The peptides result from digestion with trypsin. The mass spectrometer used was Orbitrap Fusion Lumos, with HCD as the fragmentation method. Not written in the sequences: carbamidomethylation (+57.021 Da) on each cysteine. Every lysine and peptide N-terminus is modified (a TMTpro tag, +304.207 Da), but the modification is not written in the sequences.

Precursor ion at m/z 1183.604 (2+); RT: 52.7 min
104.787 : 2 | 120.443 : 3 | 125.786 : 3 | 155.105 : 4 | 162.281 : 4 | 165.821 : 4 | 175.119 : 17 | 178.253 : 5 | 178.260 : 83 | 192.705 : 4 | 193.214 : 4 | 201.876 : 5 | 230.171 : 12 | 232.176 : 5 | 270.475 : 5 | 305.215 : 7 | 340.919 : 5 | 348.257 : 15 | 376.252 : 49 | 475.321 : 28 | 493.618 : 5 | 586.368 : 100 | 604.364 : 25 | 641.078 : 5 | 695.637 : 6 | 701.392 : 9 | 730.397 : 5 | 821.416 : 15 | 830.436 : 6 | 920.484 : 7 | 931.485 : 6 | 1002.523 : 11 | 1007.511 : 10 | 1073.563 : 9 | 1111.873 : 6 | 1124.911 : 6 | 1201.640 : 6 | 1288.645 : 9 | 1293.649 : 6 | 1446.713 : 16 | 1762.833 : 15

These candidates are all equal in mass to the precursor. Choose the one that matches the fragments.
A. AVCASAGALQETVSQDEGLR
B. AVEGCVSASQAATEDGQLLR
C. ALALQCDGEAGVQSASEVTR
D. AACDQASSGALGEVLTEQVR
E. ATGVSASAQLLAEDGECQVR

Candidate B. Matched b and y ions stand at 3 for A, 17 for B, 2 for C, 2 for D and 2 for E.

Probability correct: 99%
Fragment ions:
175.119,y1
586.368,y5
701.392,y6
830.436,y7
931.485,y8
1002.523,y9
1073.563,y10
1288.645,y12
1446.713,y14
1762.833,y17
376.252,b1
475.321,b2
604.364,b3
821.416,b5
920.484,b6
1007.511,b7
1293.649,b10
348.257,a1
305.215,intact tag